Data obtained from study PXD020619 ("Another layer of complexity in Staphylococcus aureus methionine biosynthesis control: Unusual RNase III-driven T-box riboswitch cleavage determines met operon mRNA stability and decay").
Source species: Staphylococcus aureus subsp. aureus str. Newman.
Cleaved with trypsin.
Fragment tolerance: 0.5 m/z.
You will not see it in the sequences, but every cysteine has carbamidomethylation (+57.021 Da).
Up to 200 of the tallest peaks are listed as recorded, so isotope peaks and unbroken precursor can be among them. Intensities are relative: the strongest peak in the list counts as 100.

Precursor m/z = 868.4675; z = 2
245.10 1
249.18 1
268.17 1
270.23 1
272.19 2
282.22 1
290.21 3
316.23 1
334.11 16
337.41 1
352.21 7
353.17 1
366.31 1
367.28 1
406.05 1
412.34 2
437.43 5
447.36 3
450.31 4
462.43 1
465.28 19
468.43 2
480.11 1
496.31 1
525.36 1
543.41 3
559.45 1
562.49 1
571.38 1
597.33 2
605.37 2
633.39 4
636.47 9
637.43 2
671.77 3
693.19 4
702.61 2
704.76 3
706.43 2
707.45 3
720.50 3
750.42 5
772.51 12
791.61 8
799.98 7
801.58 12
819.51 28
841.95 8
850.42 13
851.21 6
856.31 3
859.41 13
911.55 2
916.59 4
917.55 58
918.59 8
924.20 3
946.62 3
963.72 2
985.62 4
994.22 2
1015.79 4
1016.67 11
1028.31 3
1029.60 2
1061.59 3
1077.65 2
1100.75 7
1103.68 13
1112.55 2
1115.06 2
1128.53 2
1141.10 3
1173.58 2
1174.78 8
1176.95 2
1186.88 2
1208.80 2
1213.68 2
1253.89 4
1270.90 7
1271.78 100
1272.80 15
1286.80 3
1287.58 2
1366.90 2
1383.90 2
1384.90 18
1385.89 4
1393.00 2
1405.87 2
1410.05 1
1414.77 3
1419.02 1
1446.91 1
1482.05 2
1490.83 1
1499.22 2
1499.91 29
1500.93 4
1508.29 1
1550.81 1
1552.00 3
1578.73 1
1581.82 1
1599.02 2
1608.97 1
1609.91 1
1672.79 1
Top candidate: HVDLPASVPLAWGAHR[Label:13C(6)15N(4)] (0.99)
Modified residues: a heavy SILAC label on R16 | Bonds covered: 14 of 15 | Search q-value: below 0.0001 | Protein match: Coenzyme A disulfide reductase (cdr, A6QFI1) | Location: 285-300 | Taxon: Staphylococcus aureus
Annotation:
m/z 334.11: b3-H2O
m/z 352.21: b3
m/z 353.17: b3 isotope
m/z 437.43: a4
m/z 447.36: b4-H2O
m/z 450.31: y4
m/z 465.28: b4
m/z 633.39: b6
m/z 636.47: y5
m/z 637.43: y5 isotope
m/z 707.45: y6
m/z 720.50: b7
m/z 799.98: y15++
m/z 801.58: b8-H2O
m/z 819.51: b8
m/z 859.41: precursor-H2O++
m/z 916.59: b9
m/z 917.55: y8
m/z 918.59: y8 isotope
m/z 1016.67: y9
m/z 1029.60: b10
m/z 1100.75: b11
m/z 1103.68: y10
m/z 1174.78: y11
m/z 1253.89: y12-H2O
m/z 1271.78: y12
m/z 1272.80: y12 isotope
m/z 1286.80: b12
m/z 1366.90: y13-H2O
m/z 1384.90: y13
m/z 1385.89: y13 isotope
m/z 1414.77: b14
m/z 1499.91: y14
m/z 1500.93: y14 isotope
m/z 1552.00: b15
m/z 1599.02: y15